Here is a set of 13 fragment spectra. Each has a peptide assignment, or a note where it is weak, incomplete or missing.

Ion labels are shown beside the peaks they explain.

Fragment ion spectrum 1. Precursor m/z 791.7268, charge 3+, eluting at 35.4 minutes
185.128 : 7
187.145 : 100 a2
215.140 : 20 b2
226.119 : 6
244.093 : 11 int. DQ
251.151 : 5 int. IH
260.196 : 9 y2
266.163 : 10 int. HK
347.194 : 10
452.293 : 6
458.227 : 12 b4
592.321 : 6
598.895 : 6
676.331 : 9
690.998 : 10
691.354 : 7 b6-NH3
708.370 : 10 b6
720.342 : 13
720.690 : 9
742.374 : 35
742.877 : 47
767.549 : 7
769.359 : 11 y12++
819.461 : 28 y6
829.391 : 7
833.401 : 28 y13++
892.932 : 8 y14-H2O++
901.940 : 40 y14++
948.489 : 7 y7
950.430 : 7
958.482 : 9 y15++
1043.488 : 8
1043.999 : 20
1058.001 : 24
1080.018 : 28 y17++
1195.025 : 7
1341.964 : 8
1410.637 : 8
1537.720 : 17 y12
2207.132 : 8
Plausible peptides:
  TIDQIHKEAEMEEHREHIK - 90%
Protein's organism: Homo sapiens

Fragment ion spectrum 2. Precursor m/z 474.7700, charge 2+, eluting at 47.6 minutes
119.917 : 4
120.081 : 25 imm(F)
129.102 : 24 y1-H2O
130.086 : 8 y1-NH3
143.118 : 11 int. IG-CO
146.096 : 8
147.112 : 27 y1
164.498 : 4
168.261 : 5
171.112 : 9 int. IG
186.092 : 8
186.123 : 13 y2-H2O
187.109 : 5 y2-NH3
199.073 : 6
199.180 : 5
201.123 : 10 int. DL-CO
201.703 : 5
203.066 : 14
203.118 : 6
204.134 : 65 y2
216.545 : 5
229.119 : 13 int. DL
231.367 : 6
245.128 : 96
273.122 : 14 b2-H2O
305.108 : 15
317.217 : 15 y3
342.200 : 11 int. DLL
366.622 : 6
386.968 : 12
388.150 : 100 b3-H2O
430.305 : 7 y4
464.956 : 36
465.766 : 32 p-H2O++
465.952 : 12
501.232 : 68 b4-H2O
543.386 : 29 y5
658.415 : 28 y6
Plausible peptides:
  (ac)-TFDLLIGK - 90%
Protein's organism: Homo sapiens

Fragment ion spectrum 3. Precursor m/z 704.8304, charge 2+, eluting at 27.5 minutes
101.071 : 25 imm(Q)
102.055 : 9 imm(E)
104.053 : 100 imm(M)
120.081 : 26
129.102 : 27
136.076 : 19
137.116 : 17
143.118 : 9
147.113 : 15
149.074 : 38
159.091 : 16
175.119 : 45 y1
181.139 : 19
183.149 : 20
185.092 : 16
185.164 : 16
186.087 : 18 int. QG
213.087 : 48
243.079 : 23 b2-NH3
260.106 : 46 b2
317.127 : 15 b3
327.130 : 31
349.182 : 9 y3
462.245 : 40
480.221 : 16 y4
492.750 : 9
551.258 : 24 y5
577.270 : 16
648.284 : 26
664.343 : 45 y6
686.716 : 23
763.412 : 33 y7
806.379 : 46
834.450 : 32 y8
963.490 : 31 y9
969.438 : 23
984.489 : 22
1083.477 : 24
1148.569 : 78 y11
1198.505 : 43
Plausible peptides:
  MQGQEAVLAMSSR via the M+1 peak - 55%
  MQGQ(deam)EAVLAMSSR - 35%
Protein's organism: Homo sapiens

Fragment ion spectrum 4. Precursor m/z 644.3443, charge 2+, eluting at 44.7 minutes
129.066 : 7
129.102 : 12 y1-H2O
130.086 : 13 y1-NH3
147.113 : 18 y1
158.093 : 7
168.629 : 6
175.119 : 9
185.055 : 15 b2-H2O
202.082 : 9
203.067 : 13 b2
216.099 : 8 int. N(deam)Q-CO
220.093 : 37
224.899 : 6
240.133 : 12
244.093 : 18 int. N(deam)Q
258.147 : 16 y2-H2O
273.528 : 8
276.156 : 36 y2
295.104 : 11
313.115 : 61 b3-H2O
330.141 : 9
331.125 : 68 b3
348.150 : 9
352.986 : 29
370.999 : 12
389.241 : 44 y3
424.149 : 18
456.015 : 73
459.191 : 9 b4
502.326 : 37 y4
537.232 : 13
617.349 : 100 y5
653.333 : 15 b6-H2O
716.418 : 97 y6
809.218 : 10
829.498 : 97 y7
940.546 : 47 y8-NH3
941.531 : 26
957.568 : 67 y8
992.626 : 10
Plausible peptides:
  SN(deam)QQLVDIIEK - 90%
  SNQ(deam)QLVDIIEK - 5%
Positional isomers that this scan does not fully resolve.
Protein's organism: Homo sapiens

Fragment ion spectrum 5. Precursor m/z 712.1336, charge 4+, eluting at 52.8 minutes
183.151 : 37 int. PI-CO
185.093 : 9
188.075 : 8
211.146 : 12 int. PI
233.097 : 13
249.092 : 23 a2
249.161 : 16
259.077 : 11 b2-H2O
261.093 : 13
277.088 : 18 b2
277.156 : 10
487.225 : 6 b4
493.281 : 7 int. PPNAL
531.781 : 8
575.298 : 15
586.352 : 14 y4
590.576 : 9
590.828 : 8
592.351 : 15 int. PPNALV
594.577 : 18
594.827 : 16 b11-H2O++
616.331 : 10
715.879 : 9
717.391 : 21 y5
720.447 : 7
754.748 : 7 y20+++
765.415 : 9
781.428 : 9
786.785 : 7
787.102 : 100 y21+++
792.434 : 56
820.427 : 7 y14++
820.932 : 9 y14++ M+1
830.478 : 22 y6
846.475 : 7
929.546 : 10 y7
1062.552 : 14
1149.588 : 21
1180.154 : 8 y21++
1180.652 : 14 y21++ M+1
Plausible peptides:
  M(ox)EPIPPNALVKPNANDAQVLMWRPK - 90%
Protein's organism: Homo sapiens

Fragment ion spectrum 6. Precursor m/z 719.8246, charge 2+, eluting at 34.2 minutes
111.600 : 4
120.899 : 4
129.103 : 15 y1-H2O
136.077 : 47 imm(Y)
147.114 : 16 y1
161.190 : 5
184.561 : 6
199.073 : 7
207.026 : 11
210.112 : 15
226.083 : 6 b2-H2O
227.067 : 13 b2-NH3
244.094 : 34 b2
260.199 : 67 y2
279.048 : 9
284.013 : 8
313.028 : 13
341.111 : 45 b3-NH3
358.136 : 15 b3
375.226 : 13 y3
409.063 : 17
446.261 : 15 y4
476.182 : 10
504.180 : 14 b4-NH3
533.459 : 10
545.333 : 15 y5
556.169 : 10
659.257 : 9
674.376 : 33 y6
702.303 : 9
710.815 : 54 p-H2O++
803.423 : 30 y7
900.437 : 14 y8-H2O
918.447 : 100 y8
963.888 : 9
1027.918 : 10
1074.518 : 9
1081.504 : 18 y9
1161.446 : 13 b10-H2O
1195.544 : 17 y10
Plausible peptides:
  QDNYN(deam)EEVADLK - 99%
Protein's organism: Homo sapiens

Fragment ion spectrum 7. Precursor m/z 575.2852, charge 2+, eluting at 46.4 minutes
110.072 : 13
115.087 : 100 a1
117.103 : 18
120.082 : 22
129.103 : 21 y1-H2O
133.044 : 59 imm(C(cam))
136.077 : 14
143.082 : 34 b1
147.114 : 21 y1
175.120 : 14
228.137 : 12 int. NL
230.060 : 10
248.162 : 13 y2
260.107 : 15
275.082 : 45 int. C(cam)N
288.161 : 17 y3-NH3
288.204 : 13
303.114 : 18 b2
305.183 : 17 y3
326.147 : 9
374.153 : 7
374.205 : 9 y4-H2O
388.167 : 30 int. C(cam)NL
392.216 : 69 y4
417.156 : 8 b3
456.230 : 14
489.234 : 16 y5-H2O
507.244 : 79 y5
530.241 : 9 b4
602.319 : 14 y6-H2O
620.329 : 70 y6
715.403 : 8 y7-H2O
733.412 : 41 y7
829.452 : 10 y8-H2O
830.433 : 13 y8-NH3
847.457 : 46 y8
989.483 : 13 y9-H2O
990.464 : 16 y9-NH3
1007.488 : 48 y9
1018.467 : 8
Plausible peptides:
  (carb)-VC(cam)NLIDSGTK - 99%
Protein's organism: Homo sapiens

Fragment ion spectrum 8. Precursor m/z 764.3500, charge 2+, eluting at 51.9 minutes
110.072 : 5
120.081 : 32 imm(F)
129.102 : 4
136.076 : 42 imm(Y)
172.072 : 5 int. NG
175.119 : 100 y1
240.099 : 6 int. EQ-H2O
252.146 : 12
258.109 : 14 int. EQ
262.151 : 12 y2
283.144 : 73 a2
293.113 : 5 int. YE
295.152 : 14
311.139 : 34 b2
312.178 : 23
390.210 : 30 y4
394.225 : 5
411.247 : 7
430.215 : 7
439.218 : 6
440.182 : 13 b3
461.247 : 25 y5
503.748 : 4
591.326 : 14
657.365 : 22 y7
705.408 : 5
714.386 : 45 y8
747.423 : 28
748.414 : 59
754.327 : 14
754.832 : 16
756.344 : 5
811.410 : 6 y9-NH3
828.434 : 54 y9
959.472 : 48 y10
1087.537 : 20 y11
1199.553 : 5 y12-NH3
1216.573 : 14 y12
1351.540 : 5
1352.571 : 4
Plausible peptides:
  FYEQMNGPVAGASR via the M+1 peak - 90%
Protein's organism: Homo sapiens

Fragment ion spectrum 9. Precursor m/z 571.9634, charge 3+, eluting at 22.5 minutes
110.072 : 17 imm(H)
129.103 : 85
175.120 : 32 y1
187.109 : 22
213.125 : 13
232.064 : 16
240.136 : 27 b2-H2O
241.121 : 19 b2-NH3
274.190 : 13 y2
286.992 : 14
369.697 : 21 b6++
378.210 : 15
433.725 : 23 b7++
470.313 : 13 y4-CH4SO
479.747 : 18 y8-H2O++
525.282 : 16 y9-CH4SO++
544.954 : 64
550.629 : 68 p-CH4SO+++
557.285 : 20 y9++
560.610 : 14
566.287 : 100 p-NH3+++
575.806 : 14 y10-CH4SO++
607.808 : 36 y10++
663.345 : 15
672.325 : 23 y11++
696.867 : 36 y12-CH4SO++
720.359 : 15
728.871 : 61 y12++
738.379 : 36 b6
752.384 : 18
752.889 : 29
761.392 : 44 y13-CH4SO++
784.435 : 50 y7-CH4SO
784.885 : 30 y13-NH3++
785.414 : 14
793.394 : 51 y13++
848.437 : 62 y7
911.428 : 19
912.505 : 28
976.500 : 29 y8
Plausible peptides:
  KEIETHQGQEM(ox)LVR - 99%
Protein's organism: Homo sapiens

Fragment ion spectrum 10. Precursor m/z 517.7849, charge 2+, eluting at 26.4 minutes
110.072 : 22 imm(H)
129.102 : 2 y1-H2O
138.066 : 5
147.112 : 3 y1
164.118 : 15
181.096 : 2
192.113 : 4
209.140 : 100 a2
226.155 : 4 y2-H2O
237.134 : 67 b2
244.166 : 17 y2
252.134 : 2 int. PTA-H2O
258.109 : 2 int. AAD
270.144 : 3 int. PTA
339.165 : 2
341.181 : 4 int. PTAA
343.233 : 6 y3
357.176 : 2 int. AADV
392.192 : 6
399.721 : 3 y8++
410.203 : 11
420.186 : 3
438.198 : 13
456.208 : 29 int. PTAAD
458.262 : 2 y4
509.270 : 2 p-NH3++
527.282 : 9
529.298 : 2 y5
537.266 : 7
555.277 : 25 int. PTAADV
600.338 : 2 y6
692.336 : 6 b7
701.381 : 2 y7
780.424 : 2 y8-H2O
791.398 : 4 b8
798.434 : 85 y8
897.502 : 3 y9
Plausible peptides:
  HVPTAADVPK - 99%
Protein's organism: Homo sapiens

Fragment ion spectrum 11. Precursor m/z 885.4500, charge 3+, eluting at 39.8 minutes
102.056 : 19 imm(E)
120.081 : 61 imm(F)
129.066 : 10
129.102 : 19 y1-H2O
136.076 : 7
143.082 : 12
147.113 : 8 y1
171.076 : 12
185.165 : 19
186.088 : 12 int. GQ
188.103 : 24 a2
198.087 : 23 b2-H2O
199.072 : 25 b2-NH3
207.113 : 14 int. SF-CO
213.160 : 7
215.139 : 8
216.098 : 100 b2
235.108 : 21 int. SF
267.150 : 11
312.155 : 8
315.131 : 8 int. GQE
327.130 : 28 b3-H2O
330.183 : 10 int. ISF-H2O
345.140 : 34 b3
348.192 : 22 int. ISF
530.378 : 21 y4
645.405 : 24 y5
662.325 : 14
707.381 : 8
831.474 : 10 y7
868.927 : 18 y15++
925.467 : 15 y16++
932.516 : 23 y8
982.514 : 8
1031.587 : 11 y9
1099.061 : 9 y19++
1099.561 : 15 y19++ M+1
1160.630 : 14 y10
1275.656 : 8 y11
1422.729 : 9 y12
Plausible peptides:
  NTEISFILGQEFDEVTADDRKVK - 99%
Protein's organism: Homo sapiens

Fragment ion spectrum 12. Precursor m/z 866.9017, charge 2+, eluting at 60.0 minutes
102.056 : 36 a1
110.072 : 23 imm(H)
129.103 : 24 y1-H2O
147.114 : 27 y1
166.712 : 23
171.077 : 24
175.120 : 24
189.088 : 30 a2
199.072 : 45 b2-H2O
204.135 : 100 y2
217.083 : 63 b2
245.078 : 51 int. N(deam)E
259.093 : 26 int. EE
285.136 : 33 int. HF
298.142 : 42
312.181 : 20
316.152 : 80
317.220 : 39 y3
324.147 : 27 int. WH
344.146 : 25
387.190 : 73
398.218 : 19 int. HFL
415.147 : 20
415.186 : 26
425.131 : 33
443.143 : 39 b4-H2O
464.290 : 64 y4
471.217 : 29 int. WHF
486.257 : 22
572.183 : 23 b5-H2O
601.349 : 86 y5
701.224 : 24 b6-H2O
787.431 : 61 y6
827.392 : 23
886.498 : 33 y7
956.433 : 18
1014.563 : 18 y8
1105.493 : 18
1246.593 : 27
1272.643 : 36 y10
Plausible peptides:
  ESN(deam)EEEQVWHFLGK - 99%
Protein's organism: Homo sapiens

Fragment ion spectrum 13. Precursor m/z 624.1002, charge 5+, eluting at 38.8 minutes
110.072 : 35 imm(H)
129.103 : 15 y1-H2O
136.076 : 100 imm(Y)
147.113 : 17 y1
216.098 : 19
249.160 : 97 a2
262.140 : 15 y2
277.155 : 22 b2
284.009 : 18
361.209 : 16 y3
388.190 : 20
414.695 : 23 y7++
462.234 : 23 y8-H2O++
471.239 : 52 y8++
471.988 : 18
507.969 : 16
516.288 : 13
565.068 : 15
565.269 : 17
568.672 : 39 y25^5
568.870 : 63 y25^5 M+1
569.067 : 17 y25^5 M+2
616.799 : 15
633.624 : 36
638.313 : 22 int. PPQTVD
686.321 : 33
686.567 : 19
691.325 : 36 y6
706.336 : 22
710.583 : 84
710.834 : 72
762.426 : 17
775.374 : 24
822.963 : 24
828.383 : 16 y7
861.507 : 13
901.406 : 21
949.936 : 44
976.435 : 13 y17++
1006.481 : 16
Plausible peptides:
  YLPPQTVDHISQEHEGDLDLHTNDVDK via the M+1 peak - 90%
Protein's organism: Homo sapiens

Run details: Species: Homo sapiens. The digesting enzyme was trypsin. Fragmentation: HCD.